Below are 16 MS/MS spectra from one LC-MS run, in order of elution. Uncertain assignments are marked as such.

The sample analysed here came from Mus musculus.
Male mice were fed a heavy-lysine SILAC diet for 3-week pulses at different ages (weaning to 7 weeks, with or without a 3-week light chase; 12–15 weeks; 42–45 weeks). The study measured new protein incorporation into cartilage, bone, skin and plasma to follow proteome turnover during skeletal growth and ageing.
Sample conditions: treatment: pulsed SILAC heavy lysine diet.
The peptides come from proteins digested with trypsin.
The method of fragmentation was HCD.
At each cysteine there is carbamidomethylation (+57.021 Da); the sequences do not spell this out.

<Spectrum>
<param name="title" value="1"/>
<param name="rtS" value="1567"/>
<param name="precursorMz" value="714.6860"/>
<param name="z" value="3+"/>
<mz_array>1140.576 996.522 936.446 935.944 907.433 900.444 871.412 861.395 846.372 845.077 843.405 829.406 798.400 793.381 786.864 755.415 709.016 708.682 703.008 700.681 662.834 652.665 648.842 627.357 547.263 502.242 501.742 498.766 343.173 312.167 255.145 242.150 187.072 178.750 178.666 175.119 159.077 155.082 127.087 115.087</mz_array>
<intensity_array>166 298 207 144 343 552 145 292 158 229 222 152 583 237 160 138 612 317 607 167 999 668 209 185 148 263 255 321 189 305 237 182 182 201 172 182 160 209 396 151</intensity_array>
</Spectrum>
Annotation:
y1 +R 175.12
y6 627.36
y7 +Q 755.42
y10 +P[Oxidation]GA 996.52
y10²⁺ 498.77
y12 +GS 1140.58
y13²⁺ +R 648.84
y16²⁺ +P[Oxidation]GE 798.40
y18²⁺ +GF 900.44
y19³⁺ +R 652.67
b2 +GE 187.07
b3 +R 343.17
b5 +GF 547.26
b8 +P[Oxidation]GE 846.37
b9²⁺ +R 501.74
b16²⁺ 786.86
b17²⁺ +L 843.41
b18²⁺ +Q 907.43
b19²⁺ +G 935.94
y2-NH3 255.15
y3-NH3 312.17
a2 159.08
parent-H2O³⁺ 708.68
parent-NH3³⁺ 709.02
int GP-CO 127.09
int GP 155.08
int LQ 242.15
b9²⁺ isotope 502.24
b19²⁺ isotope 936.45
Shortlist: {"GERGFP[Oxidation]GERGSP[Oxidation]GAQGLQGPR": "moderate, 70%", "another sequence or form": "very low, 30%"}

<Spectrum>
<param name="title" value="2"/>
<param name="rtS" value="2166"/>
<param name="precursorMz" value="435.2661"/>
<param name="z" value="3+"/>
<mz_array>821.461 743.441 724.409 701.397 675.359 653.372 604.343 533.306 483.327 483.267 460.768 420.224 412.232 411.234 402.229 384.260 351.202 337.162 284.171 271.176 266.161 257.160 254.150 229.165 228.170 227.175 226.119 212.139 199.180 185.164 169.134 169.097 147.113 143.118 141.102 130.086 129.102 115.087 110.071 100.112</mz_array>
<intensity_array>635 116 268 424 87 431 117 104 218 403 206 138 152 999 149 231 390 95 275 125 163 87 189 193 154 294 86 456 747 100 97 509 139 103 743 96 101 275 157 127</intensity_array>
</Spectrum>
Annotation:
y1 +K 147.11
y2 +H 284.17
y3 +Q 412.23
y4 +A 483.27
y6 +GL 653.37
y7 +A 724.41
y8 +P 821.46
y8²⁺ 411.23
y9²⁺ +V 460.77
b2 +LL 227.18
b3 +R[Deamidated] 384.26
b4 +V 483.33
y1-H2O 129.10
y1-NH3 130.09
y2-H2O 266.16
a2 199.18
int PA-CO 141.10
int PA 169.10
int PAG 226.12
int R[Deamidated]V-CO 229.17
int R[Deamidated]V 257.16
int LR[Deamidated] 271.18
int AQH 337.16
imm H 110.07
Shortlist: {"LLR[Deamidated]VPAGLAQHK": "moderate, 75%", "another sequence or form": "very low, 25%"}

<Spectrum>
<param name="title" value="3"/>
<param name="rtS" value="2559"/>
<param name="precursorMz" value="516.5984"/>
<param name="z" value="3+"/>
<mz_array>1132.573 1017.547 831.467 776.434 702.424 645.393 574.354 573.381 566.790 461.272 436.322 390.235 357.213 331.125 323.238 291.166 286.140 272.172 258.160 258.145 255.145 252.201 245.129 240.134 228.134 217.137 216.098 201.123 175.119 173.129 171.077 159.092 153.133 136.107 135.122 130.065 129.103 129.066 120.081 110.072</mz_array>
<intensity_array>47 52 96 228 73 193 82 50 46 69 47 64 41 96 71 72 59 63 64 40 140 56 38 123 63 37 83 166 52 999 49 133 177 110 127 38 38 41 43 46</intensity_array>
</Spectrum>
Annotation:
y1 +K[Label:13C(6)] 153.13
y2 +V 252.20
y3 +A 323.24
y4 +L 436.32
y5 +H 573.38
y6 +E 702.42
y7 +E 831.47
y8 +W 1017.55
y9 +D 1132.57
y9²⁺ 566.79
b2 +SL 201.12
y1-H2O 135.12
y1-NH3 136.11
a2 173.13
int TN 216.10
int TND 331.13
imm H 110.07
imm W 159.09
Shortlist: {"SLTNDWEEHLAVK[Label:13C(6)]": "very high, 99%"}
Bonds covered: 10 of 12

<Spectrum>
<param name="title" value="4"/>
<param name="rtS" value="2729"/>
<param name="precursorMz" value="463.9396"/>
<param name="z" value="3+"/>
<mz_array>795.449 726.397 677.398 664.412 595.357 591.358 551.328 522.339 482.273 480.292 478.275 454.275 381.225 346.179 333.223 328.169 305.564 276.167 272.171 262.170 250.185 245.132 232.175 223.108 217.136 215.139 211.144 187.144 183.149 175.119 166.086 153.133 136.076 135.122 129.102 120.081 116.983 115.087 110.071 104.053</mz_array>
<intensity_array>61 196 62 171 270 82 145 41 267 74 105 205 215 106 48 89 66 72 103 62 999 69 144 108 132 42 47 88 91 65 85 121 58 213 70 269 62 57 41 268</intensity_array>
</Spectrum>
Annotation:
y1 +K[Label:13C(6)] 153.13
y2 +P 250.19
y3 +M 381.23
y4 +T 482.27
y5 +I 595.36
y6 +M 726.40
b4 454.28
b5 +P 551.33
b5²⁺ 276.17
b6 +I 664.41
b7 +M 795.45
y1-H2O 135.12
y2-H2O 232.18
int PI-CO 183.15
int IT-CO 187.14
int PI 211.14
int IT 215.14
int IM-CO 217.14
int IM 245.13
int MIT-H2O 328.17
int MIT 346.18
imm M 104.05
imm F 120.08
Shortlist: {"TK[Label:13C(6)]FAPIMITMPK[Label:13C(6)]": "very high, 99%"}
Bonds covered: 8 of 11

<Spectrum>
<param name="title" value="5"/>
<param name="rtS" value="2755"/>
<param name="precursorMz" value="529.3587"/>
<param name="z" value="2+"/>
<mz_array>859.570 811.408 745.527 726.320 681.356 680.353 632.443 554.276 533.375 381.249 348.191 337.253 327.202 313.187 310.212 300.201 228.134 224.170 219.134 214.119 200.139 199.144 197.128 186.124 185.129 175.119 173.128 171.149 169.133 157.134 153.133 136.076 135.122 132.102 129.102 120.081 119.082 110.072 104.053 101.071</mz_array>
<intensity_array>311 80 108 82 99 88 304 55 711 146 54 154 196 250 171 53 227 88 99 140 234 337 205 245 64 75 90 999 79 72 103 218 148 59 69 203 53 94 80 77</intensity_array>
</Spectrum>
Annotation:
y1 +K[Label:13C(6)] 153.13
y2 +A 224.17
y3 +I 337.25
y5 +PV 533.38
y6 +V 632.44
y7 +I 745.53
y8 +N 859.57
b2 +VV 199.14
b3 +N 313.19
y1-H2O 135.12
a2 171.15
int IA-CO 157.13
int VP-CO 169.13
int IA 185.13
int VN-CO 186.12
int VP 197.13
int NI-CO 200.14
int VN 214.12
int NI 228.13
int IVP 310.21
int VNI 327.20
int PVIA 381.25
Shortlist: {"VVNIVPVIAK[Label:13C(6)]": "very high, 99%"}
Bonds covered: 7 of 9

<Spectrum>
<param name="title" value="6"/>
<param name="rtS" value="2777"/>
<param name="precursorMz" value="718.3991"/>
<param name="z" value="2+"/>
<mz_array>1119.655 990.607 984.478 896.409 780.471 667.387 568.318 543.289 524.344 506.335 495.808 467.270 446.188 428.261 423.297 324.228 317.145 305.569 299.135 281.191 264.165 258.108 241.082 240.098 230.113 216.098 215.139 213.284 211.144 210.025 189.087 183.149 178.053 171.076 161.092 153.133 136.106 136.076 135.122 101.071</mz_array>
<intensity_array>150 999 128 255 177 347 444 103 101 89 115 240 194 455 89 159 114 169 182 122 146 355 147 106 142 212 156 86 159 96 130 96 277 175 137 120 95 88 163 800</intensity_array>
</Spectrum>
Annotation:
y1 +K[Label:13C(6)] 153.13
y2 +Q 281.19
y3 +W 467.27
y4 +T 568.32
y5 +V 667.39
y6 +I 780.47
y8 +PL 990.61
y8²⁺ 495.81
y9 +E 1119.66
b2 +TS 189.09
b3 +Q 317.15
b4 +E 446.19
y1-H2O 135.12
y1-NH3 136.11
y2-NH3 264.17
b2-H2O 171.08
b3-H2O 299.14
a2 161.09
int PL-CO 183.15
int PL 211.14
int SQ 216.10
int QE-CO 230.11
int QE-H2O 240.10
int QE 258.11
int PLI 324.23
int PLIV 423.30
int PLIVT 524.34
imm Q 101.07
Shortlist: {"TSQEPLIVTWQK[Label:13C(6)]": "very high, 99%"}
Bonds covered: 9 of 11

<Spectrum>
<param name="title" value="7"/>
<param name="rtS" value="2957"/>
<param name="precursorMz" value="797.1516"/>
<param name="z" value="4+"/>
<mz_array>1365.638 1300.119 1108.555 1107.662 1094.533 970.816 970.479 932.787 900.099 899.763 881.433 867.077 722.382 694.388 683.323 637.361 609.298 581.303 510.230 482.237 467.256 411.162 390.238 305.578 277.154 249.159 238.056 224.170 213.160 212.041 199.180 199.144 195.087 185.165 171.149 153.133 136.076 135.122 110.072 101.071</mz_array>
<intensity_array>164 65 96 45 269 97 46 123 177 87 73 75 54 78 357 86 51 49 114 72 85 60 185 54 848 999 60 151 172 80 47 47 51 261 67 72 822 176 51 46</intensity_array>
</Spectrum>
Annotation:
y1 +K[Label:13C(6)] 153.13
y2 +A 224.17
y4 +NE 467.26
y6 +AV 637.36
y8 +ED 881.43
y11 +GGL 1108.56
y13 +PC 1365.64
y13²⁺ 683.32
y20²⁺ 1094.53
y25³⁺ 899.76
y26³⁺ +V 932.79
y27³⁺ +I 970.48
b2 +YL 277.15
b3 +I 390.24
y1-H2O 135.12
a2 249.16
int VV-CO 171.15
int IV-CO 185.17
int GH 195.09
int VV 199.14
int IV 213.16
int TDGH 411.16
int PLEGYK[Label:13C(6)] 694.39
imm H 110.07
imm Y 136.08
y25³⁺ isotope 900.10
y27³⁺ isotope 970.82
Shortlist: {"YLIVVTDGHPLEGYK[Label:13C(6)]EPCGGLEDAVNEAK[Label:13C(6)]": "high, 90%"}
Bonds covered: 11 of 28

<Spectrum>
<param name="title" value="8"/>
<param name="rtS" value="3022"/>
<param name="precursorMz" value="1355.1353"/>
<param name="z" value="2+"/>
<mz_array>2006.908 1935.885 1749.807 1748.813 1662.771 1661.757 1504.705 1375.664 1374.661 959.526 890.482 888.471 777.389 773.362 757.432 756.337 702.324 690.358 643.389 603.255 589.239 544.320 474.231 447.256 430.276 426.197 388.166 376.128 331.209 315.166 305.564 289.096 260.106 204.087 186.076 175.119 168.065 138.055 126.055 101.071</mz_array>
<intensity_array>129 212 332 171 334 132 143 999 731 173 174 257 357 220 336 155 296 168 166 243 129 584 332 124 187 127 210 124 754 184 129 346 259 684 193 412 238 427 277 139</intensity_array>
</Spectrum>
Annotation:
y1 +R 175.12
y3 +GV 331.21
y4 +V 430.28
y5 +N 544.32
y6 +V 643.39
y7 +N 757.43
y8 +M 888.47
y13 1374.66
y17 1748.81
b2 +VC 260.11
b3 +Q 388.17
b5 +SN 589.24
b6 +L 702.32
b7 +A 773.36
b7-NH3 756.34
int CQ 289.10
int SNL 315.17
int CQS 376.13
imm Q 101.07
y13 isotope 1375.66
y17 isotope 1749.81
Shortlist: {"VCQSNLAWSGTEPSCAAMNVNVGVR selected as M+2": "high, 90%"}
Bonds covered: 14 of 24

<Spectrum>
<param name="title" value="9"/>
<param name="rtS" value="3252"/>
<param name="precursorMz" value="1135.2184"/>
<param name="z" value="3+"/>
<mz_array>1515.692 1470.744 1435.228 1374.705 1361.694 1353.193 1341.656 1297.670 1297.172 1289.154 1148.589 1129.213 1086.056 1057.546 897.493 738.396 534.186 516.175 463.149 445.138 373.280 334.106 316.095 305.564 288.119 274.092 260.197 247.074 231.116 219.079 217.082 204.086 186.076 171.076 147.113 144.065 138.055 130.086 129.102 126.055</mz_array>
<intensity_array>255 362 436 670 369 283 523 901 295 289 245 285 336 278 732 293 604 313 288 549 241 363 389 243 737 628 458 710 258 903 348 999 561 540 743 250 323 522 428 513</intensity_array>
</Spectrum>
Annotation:
y1 +K 147.11
y2 +I 260.20
y3 +L 373.28
y7 897.49
y12 1341.66
y24²⁺ 1297.17
y25²⁺ +Q[Deamidated] 1361.69
y26²⁺ +F 1435.23
y27²⁺ +A 1470.74
b2 +DM 247.07
b3 +S 334.11
b4 +E 463.15
b5 +A 534.19
y1-H2O 129.10
y1-NH3 130.09
b3-H2O 316.10
b4-H2O 445.14
b5-H2O 516.18
a2 219.08
int SE 217.08
int SEA 288.12
y24²⁺ isotope 1297.67
Shortlist: {"DMSEAFQ[Deamidated]GAGIRPSLLCVQGNSADHCVQLIK selected as M+1": "low, 55%", "DMSEAFQGAGIRPSLLCVQ[Deamidated]GNSADHCVQLIK selected as M+1": "very low, 25%", "DMSEAFQGAGIRPSLLCVQGN[Deamidated]SADHCVQLIK selected as M+1": "very low, 5%"}

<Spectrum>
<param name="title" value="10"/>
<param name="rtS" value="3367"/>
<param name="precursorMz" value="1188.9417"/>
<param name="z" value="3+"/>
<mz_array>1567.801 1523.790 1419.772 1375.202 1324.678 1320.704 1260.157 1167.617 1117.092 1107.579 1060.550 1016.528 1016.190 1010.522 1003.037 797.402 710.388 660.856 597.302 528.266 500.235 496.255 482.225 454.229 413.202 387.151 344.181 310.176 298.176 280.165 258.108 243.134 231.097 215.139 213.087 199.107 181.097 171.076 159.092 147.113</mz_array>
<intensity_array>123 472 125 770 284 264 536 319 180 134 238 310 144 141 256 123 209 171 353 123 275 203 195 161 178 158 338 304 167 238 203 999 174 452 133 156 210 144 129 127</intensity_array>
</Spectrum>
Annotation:
y1 +K 147.11
y2 +Y 310.18
y3 +W 496.26
y4 +T 597.30
y5 +I 710.39
y8 +QAT 1010.52
y9 +P 1107.58
y11 +GR 1320.70
y11²⁺ 660.86
y12 +V 1419.77
y17²⁺ 1003.04
y18²⁺ +D 1060.55
y19²⁺ +L 1117.09
y20²⁺ +T 1167.62
y22²⁺ +GQ 1260.16
y23²⁺ +E 1324.68
y24²⁺ +T 1375.20
y27²⁺ +PTV 1523.79
b2 +IE 243.13
b3 +T 344.18
b4-H2O 413.20
b5-H2O 500.24
b8-H2O 797.40
a2 215.14
int PT-H2O 181.10
int PT 199.11
int ET-H2O 213.09
int ET 231.10
int PTV-H2O 280.17
int PTV 298.18
int PTVTE 528.27
imm W 159.09
Shortlist: {"IETSSPTVTEGQTLDLNCVVVGRPQATITWYK selected as M+1": "high, 90%"}
Bonds covered: 19 of 31

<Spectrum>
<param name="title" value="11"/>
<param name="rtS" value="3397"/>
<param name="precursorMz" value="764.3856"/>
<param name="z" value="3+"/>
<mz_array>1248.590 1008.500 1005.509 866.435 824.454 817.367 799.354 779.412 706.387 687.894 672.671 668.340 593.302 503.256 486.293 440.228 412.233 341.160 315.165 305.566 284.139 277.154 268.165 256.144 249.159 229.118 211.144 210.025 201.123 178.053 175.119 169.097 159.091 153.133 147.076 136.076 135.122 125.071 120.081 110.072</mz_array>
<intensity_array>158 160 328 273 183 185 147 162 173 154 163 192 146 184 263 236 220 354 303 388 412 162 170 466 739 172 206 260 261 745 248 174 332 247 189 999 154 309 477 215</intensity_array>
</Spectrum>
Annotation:
y1 +K[Label:13C(6)] 153.13
y6 779.41
y8 +PE 1005.51
y8²⁺ 503.26
y10 +EN 1248.59
y15²⁺ 866.44
b2 +LY 277.15
y1-H2O 135.12
y4-NH3²⁺ 256.14
a2 249.16
int VE-CO 201.12
int VE 229.12
int PW 284.14
int PWG 341.16
int PWGV 440.23
int PWGVVE 668.34
imm H 110.07
imm F 120.08
imm Y 136.08
imm W 159.09
Shortlist: {"LYPWGVVEVENPEHNDFLK[Label:13C(6)]": "high, 90%"}
Bonds covered: 6 of 18

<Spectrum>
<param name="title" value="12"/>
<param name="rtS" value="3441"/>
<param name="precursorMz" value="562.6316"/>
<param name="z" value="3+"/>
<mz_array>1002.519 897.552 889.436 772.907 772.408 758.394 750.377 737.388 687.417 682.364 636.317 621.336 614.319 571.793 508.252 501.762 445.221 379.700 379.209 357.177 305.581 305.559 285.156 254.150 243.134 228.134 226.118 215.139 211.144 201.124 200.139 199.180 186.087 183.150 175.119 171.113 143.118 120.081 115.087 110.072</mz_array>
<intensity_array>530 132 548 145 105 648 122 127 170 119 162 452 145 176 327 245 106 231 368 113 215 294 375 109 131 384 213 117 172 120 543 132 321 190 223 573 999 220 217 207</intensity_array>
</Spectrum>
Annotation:
y1 +R 175.12
y3 +FG 379.21
y4 +E 508.25
y5 +L 621.34
y6 +H 758.39
y6²⁺ 379.70
y7 +M 889.44
y7²⁺ 445.22
y8 +L 1002.52
y8²⁺ 501.76
b2 +VA 171.11
a2 143.12
int LE-CO 215.14
int LE 243.13
imm H 110.07
imm F 120.08
Shortlist: {"VAN[Deamidated]LERLMHLEFGR": "moderate, 80%", "VANLERLMHLEFGR selected as M+1": "very low, 10%"}
The extra dalton could be deamidation or an isotope peak.

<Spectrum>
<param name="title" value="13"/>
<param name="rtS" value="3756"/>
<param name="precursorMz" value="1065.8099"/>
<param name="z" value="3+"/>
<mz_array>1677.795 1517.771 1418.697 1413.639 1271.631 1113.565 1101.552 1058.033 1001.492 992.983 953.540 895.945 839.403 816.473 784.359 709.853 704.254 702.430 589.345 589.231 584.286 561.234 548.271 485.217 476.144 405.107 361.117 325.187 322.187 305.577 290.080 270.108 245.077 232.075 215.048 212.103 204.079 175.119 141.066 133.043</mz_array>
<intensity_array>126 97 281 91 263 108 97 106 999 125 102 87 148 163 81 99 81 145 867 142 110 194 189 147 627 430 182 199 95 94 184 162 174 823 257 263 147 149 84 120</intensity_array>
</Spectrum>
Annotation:
y1 +R 175.12
y2 +F 322.19
y5 +PGL 589.35
y6 +L 702.43
y7 +N 816.47
y8 +H 953.54
y9 +C 1113.57
y11 +GT 1271.63
y12 +F 1418.70
y12²⁺ 709.85
y13 +V 1517.77
y14 +C 1677.80
y14²⁺ 839.40
y15²⁺ +I 895.95
y17²⁺ +PN 1001.49
y18²⁺ +L 1058.03
y19²⁺ +S 1101.55
b2 +AC 232.08
b3 +E 361.12
b4 +D 476.14
b5 +I 589.23
b6 +D 704.25
y17-NH3²⁺ 992.98
a2 204.08
a5 561.23
int PN 212.10
int ED 245.08
int CE 290.08
int LPN 325.19
int CED 405.11
int PNIC 485.22
int PNICV 584.29
imm C(cam) 133.04
Shortlist: {"ACEDIDECSLPNICVFGTCHNLPGLFR selected as M+1": "high, 90%"}
Bonds covered: 20 of 26

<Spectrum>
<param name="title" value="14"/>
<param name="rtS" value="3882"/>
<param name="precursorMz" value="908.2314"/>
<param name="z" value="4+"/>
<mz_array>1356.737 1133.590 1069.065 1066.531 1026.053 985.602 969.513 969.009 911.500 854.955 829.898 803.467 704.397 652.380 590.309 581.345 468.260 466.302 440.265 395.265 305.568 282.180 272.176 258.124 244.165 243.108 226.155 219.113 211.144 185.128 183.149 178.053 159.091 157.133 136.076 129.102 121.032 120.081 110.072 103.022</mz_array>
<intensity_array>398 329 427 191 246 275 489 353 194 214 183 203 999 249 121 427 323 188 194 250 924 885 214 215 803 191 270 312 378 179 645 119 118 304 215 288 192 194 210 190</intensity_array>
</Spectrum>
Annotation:
y2 +PK 244.17
y6 704.40
y7 +V 803.47
y14²⁺ 854.96
y15²⁺ +L 911.50
y16²⁺ +D 969.01
y18²⁺ +SI 1069.07
y19²⁺ +E 1133.59
b2 +IA 185.13
b3 +P 282.18
b4 +L 395.27
b5 +A 466.30
b6 +W 652.38
y1-H2O 129.10
y2-H2O 226.16
a2 157.13
int PL-CO 183.15
int PL 211.14
int NQ 243.11
int AW 258.12
int PLAW 468.26
int PLAWI 581.35
imm H 110.07
imm Y 136.08
imm W 159.09
y16²⁺ isotope 969.51
Shortlist: {"IAPLAWINQENLESIDLSYNKLYHVPSYLPK selected as M+1": "moderate, 75%", "IAPLAWINQEN[Deamidated]LESIDLSYNKLYHVPSYLPK": "very low, 5%", "IAPLAWIN[Deamidated]QENLESIDLSYNKLYHVPSYLPK": "very low, 5%"}
The extra dalton could be deamidation or an isotope peak.

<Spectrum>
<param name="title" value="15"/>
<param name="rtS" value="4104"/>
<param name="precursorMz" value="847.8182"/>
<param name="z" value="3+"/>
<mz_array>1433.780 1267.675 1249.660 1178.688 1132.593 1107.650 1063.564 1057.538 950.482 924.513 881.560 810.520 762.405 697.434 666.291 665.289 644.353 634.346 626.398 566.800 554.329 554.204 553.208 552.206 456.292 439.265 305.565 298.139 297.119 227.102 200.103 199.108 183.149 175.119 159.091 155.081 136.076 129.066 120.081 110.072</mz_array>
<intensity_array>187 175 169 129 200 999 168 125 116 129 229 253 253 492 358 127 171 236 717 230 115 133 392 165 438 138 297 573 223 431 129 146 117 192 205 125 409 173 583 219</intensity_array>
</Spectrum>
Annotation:
y1 +R 175.12
y4 +PAL 456.29
y6 +GL 626.40
y7 +A 697.43
y8 +L 810.52
y9 +A 881.56
y11 +PE 1107.65
y11²⁺ 554.33
y12 +A 1178.69
b8 950.48
b9 +L 1063.56
b11 +SV 1249.66
b13 +LA 1433.78
y4-NH3 439.27
b10-H2O 1132.59
b10-H2O²⁺ 566.80
int AG 129.07
int PE-CO 199.11
int PE 227.10
int APE 298.14
imm H 110.07
imm W 159.09
Shortlist: {"WLQLSHNALSVLAPEALAGLPALR selected as M+1": "high, 90%"}
Bonds covered: 11 of 23

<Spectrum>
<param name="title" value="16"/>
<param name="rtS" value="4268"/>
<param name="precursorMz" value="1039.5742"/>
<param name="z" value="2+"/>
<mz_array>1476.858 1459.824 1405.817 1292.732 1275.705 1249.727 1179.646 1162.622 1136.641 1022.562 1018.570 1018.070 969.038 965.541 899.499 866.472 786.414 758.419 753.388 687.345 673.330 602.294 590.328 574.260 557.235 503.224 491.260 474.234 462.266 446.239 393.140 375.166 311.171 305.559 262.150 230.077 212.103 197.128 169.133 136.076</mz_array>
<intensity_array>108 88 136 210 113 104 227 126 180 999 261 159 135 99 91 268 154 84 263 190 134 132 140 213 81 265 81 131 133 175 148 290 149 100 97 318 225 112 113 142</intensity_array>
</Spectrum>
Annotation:
y2 +SR 262.15
y4 +TV 462.27
y5 +Q 590.33
y6 +Y 753.39
y7 +L 866.47
y8 +V 965.54
y9 +G 1022.56
y10 +R[Deamidated] 1179.65
y11 +L 1292.73
y12 +L 1405.82
y13 +A 1476.86
b2 +VP 197.13
b3 +N 311.17
b4 +Y 474.23
b5 +Q 602.29
b6 +A 673.33
b7 +L 786.41
b8 +L 899.50
y10-NH3 1162.62
y11-NH3 1275.71
y13-NH3 1459.82
a2 169.13
a4 446.24
a7 758.42
int PN 212.10
int PNY 375.17
int PNYQ 503.22
int PNYQA 574.26
int PNYQAL 687.35
imm Y 136.08
Shortlist: {"VPNYQALLR[Deamidated]GVLYQTVSR": "high, 90%"}
Bonds covered: 14 of 17